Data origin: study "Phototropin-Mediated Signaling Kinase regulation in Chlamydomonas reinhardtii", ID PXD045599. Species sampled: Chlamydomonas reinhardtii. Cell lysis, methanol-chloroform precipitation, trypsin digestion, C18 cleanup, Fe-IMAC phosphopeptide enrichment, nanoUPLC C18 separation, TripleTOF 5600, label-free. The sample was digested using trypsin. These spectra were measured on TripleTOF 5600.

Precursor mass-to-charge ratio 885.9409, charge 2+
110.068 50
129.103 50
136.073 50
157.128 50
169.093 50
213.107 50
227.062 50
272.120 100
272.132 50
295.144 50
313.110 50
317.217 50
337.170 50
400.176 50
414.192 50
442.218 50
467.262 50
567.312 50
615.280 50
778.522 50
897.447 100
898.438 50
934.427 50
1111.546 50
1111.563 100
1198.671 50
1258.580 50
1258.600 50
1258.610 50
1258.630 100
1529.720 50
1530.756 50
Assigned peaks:
ion	m/z
y3 +GIK	317.22
y5 +SY	567.31
y8 +SNE	897.45
y10 +DV	1111.55
y11 +F	1258.60
y14 +DGV	1529.72
b4	414.19
y1-H2O	129.10
immonium Y	136.07
Proposed sequence: IQDGVFDVSNESYGIK (confidence 90%)
Mods: none; Monoisotopic mass: 1769.8472 Da; Error: +11.3 ppm; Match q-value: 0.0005; Measured neutral mass: 1769.867 Da; Residues the ladder does not order: I1-Q2, D3-G4, D7-V8, S9-E11, S12-Y13, G14-K16